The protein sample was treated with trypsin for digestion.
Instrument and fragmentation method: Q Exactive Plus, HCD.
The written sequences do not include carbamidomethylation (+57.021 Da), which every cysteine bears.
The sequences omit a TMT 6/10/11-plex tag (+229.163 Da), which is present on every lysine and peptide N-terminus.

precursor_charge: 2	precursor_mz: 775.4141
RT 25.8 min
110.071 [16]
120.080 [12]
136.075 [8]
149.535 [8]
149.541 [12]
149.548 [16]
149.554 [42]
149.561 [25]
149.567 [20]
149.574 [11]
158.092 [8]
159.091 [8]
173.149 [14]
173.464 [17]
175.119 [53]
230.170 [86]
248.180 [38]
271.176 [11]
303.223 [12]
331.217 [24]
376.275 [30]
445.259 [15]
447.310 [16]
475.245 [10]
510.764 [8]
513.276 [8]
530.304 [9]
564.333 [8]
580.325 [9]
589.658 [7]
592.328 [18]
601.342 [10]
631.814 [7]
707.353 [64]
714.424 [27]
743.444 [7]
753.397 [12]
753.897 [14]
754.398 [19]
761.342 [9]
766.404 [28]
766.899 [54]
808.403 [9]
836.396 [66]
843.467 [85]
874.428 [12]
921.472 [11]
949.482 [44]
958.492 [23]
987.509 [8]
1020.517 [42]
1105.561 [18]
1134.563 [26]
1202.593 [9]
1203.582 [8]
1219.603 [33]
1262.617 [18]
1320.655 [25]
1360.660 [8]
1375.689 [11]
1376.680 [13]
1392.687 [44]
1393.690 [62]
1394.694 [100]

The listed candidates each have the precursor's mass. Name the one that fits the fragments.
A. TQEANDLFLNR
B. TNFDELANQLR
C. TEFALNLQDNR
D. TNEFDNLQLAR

The peptide is TNFDELANQLR (B). The number of matched b and y ions is 4 for A, 18 for B, 4 for C and 8 for D.

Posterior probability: 0.99
What each peak is: 175.119 y1, 530.304 y4, 601.342 y5, 714.424 y6, 843.467 y7, 958.492 y8, 1105.561 y9, 1219.603 y10, 331.217 b1, 445.259 b2, 592.328 b3, 707.353 b4, 836.396 b5, 949.482 b6, 1020.517 b7, 1134.563 b8, 1262.617 b9, 1375.689 b10, 158.092 y1-NH3, 271.176 y2-NH3, 513.276 y4-NH3, 303.223 a1, 564.333 a3, 808.403 a5, 766.404 precursor-H2O²⁺, 766.899 precursor-NH3²⁺, 120.080 imm. F, 230.170 intact tag